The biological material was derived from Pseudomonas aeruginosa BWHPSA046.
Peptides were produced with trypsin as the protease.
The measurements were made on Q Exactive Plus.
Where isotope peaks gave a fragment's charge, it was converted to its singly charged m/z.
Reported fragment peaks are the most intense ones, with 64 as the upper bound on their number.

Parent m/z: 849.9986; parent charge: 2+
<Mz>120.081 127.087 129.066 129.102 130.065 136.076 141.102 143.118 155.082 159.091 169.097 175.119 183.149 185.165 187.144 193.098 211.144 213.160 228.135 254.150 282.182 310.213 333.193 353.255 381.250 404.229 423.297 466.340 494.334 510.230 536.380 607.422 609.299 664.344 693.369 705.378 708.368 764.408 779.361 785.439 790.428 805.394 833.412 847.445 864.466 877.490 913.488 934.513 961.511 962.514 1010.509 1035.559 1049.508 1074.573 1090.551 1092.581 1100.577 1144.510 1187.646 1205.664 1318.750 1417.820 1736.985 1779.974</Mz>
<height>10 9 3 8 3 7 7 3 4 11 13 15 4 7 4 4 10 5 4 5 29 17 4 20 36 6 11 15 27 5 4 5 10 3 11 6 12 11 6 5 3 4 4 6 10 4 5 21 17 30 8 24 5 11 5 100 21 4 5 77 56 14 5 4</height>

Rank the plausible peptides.
APLVIIGTGLAGYNLAR (0.99)

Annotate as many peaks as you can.
129.07 [internal AG], 136.08 [Imm-Y], 141.10 [a2], 169.10 [b2], 175.12 [y1], 183.15 [internal PL-CO], 185.17 [internal LV-CO], 211.14 [internal PL], 213.16 [internal LV], 228.14 [internal NL], 282.18 [b3], 310.21 [internal PLV], 353.26 [a4], 381.25 [b4], 423.30 [internal PLVI], 466.34 [a5], 494.33 [b5], 536.38 [internal PLVII], 607.42 [b6], 693.37 [y6], 764.41 [y7], 877.49 [y8], 934.51 [y9], 1035.56 [y10], 1074.57 [y11-H2O], 1092.58 [y11], 1187.65 [y12-H2O], 1205.66 [y12], 1318.75 [y13], 1417.82 [y14]

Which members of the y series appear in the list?
y1, y6, y7, y8, y9, y10, y11, y12, y13 and y14.